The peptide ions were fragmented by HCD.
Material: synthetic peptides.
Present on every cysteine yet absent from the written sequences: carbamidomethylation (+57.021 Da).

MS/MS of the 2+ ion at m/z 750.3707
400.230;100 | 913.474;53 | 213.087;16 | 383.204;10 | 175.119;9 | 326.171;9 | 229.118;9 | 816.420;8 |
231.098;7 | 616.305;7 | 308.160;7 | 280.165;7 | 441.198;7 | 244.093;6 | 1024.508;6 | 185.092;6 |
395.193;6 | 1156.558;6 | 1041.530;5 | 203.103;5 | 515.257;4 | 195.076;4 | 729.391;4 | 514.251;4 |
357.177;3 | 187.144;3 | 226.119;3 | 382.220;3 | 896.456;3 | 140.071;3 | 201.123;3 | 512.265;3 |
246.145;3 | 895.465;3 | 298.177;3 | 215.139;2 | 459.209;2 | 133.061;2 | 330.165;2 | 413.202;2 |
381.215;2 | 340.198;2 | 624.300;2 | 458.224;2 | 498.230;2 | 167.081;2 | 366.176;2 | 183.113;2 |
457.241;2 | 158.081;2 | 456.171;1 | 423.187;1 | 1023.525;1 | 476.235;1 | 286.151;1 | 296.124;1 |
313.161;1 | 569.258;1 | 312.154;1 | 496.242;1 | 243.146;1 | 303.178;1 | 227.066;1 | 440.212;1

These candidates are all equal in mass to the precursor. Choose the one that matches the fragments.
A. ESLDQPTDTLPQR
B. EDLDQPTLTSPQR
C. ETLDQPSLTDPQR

Which one? C, ETLDQPSLTDPQR. Matched b and y ions per candidate: 5 for A, 3 for B and 13 for C.

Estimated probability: 0.99
Peaks accounted for: 175.119 y1 +R; 303.178 y2 +Q; 400.230 y3 +P; 515.257 y4 +D; 616.305 y5 +T; 729.391 y6 +L; 816.420 y7 +S; 913.474 y8 +P; 457.241 y8(2+); 1041.530 y9 +Q; 1156.558 y10 +D; 231.098 b2 +ET; 459.209 b4 +LD; 286.151 y2-NH3; 382.220 y3-H2O; 383.204 y3-NH3; 498.230 y4-NH3; 895.465 y8-H2O; 896.456 y8-NH3; 1023.525 y9-H2O; 1024.508 y9-NH3; 512.265 y9-H2O(2+); 213.087 b2-H2O; 326.171 b3-H2O; 441.198 b4-H2O; 569.258 b5-H2O; 203.103 a2; 167.081 internal-PS-H2O; 183.113 internal-SL-H2O; 185.092 internal-PS; 187.144 internal-TL-CO; 201.123 internal-SL; 215.139 internal-TL; 226.119 internal-QP; 229.118 internal-LD; 244.093 internal-DQ; 280.165 internal-PSL-H2O; 298.177 internal-PSL; 312.154 internal-TLD-H2O; 330.165 internal-TLD; 357.177 internal-LDQ; 458.224 internal-TLDQ; 514.251 internal-PSLTD